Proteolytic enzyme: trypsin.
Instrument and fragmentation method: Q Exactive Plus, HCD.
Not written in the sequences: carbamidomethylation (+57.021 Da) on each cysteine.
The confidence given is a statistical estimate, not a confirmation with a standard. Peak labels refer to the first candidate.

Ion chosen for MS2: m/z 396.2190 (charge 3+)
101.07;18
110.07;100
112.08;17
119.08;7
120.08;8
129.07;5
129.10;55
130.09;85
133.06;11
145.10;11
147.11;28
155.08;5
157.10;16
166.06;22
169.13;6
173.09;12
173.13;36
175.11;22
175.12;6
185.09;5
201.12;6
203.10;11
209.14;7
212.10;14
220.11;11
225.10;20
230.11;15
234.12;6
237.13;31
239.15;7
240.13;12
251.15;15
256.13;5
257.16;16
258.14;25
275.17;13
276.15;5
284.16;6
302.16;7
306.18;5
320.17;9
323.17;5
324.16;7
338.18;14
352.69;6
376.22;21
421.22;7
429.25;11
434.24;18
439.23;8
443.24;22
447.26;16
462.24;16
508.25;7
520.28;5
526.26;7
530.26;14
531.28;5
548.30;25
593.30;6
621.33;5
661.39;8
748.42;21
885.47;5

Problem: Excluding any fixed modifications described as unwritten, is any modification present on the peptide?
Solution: No, none to report.

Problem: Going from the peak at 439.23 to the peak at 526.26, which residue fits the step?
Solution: Delta = 87.03; match: serine (S) (residue mass 87.03).

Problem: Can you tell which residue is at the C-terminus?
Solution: Lysine [K].

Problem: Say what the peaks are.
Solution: 110.07 H immonium, 130.09 y1-NH3, 129.10 y1-H2O, 173.13 internal TV-CO, 237.13 internal VH, 147.11 y1, 258.14 y2-NH3, 548.30 y5, 175.11 a2, 443.24 y8^2, 748.42 y7, 376.22 y3, 225.10 internal HS, 101.07 Q immonium, 434.24 y8-H2O^2, 257.16 y2-H2O, 447.26 y4, 230.11 internal TQ, 212.10 internal TQ-H2O, 338.18 internal TVH, 275.17 y2, 173.09 internal TA, 429.25 y4-H2O, 203.10 b2, 145.10 internal TA-CO, 320.17 internal TVH-H2O, 439.23 b4, 661.39 y6, 324.16 internal VHS, 508.25 b5-H2O, 421.22 b4-H2O, 209.14 internal VH-CO, 526.26 b5, 284.16 b3-H2O, 201.12 internal TV, 185.09 b2-H2O, 531.28 y5-NH3, 155.08 internal TA-H2O, 621.33 b6-H2O

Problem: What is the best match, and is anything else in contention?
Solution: TTVHSITATQK
Match confidence: 0.99

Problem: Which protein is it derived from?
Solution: Glyceraldehyde-3-phosphate dehydrogenase GAPC2, cytosolic (GAPC2, Q9FX54), residues 180 to 190 (other genes whose proteins hold it: 6).

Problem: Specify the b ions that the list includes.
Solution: b2, b4 and b5.

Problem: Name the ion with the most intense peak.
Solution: The identity of the m/z 110.07 peak is H immonium: the immonium ion of histidine.